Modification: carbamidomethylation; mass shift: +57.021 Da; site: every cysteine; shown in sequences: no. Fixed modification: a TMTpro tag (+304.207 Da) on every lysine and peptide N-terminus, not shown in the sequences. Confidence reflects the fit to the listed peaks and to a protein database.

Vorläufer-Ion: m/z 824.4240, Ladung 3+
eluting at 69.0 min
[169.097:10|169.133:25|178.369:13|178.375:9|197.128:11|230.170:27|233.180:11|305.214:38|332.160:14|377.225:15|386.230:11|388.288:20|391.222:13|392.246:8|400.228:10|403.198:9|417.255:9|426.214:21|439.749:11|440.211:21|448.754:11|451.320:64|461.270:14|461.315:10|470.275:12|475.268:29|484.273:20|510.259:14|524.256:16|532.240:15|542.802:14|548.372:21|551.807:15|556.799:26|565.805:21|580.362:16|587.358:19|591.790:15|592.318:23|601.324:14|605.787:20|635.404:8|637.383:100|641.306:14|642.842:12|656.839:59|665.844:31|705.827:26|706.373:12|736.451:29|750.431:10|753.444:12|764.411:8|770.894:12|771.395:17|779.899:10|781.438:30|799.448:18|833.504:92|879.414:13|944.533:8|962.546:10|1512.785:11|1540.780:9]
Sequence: RGS[Phospho]GHPAYAEVEPVGEK (very strong, 99%)
Modified residues: phosphorylation on S3
Chemical formula: C93[13C]14H170N25[15N]4O35P
Error: -0.0 ppm
Intensity explained: 66%
Protein match: Plexin domain-containing protein 2 (Plxdc2, Q9DC11)
Species: Mus musculus
Measured neutral mass: 2470.250 Da
Stretches of unproven order: G2-H5, P6-A7
Assignments:
637.383 y3
833.504 y5
451.320 y1
656.839 b10-H3PO4 2+
305.214 cleaved tag
781.438 b5-H3PO4
475.268 b7-H3PO4 2+
736.451 y4
705.827 b10 2+
556.799 b8-H3PO4 2+
169.133 internal PV-CO
592.318 b9-H3PO4 2+
440.211 b5 2+
605.787 b8 2+
587.358 b3-H3PO4
771.395 b12-H3PO4 2+ M+1
580.362 y2
524.256 b7 2+
532.240 internal PAYAE
332.160 internal PAY
641.306 b9 2+
879.414 b5
391.222 b5-H3PO4 2+
770.894 b12-H3PO4 2+
706.373 b11-H3PO4 2+
439.749 b6-H3PO4 2+
197.128 internal PV
169.097 internal PA
962.546 y6
461.315 b1
1540.780 b12-H3PO4
417.255 y5 2+
403.198 internal PAYA
944.533 y6-H2O

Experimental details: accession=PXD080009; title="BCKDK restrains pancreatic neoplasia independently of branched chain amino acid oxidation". organism=Mus musculus. Sample conditions: material: pancreas tissue; extract: phosphopeptide enrichment (Fe-NTA). The digestion used trypsin. Instrument: Orbitrap Fusion Lumos; fragmentation: HCD.